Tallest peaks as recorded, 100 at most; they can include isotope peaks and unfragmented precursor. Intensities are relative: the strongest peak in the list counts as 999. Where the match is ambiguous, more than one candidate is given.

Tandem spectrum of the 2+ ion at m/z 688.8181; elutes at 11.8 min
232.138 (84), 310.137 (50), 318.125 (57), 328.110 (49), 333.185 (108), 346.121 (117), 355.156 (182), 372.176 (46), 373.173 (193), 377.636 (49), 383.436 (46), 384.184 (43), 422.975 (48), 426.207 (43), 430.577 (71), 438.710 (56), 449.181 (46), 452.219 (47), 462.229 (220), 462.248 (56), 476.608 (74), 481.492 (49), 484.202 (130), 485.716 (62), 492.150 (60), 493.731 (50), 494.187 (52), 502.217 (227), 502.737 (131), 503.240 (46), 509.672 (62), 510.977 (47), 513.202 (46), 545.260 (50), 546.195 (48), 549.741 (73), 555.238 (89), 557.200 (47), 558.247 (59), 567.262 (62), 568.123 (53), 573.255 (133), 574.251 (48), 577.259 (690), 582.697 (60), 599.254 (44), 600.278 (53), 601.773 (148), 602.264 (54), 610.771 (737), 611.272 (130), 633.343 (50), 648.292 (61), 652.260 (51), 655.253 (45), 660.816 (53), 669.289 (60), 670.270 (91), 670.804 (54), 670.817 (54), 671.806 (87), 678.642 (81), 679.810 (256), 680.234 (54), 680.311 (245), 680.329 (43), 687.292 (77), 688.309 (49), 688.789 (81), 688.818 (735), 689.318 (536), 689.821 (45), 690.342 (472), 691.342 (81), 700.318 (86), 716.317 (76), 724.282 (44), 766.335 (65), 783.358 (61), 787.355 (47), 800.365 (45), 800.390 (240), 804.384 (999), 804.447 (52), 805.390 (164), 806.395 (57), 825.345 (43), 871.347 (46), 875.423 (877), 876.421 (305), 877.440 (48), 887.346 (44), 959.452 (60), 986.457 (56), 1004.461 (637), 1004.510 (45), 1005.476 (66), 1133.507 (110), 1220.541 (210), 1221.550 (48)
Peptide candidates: {"GVSEEANLDETGR": 0.99}
PTMs: none | Chemical formula: C54H89N17O25 | Precursor error: +0.1 ppm | Bonds covered: 9 of 12 | Precursor neutral mass: 1375.622 Da | Residues whose order the peaks leave open: G1-V2, N7-L8, G12-R13
Labelled peaks: 232.14 (y2), 333.19 (y3), 462.23 (y4), 577.26 (y5), 804.38 (y7), 875.42 (y8), 1004.46 (y9), 502.74 (y9(2+)), 1133.51 (y10), 567.26 (y10(2+)), 1220.54 (y11), 610.77 (y11(2+)), 373.17 (b4), 502.22 (b5), 573.26 (b6), 800.39 (b8), 787.36 (y7-NH3), 986.46 (y9-H2O), 493.73 (y9-H2O(2+)), 558.25 (y10-H2O(2+)), 601.77 (y11-H2O(2+)), 602.26 (y11-NH3(2+)), 355.16 (b4-H2O), 484.20 (b5-H2O), 555.24 (b6-H2O), 669.29 (b7-H2O), 670.27 (b7-NH3), 783.36 (b8-NH3), 545.26 (a6), 679.81 (precursor-H2O(2+)), 688.82 (precursor(2+)), 503.24 (y9(2+) iso1), 611.27 (y11(2+) iso1), 680.31 (precursor-H2O(2+) iso1), 689.32 (precursor(2+) iso1), 689.82 (precursor(2+) iso2), 805.39 (y7 iso1), 806.40 (y7 iso2), 876.42 (y8 iso1), 1221.55 (y11 iso1)

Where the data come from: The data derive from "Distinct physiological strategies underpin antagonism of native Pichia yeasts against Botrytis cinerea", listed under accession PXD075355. Species in the dataset: Pichia kudriavzevii and Pichia kluyveri. Tryptic peptides (200 ng) separated on nanoElute C18 column with 20-min gradient; timsTOF Pro 2, DDA-PASEF, m/z 100–1700, label-free; identification with PEAKS. The sample: material: cells from culture; treatment: mono-culture. Protein digestion was performed with trypsin. Mass spectrometer used: timsTOF Pro.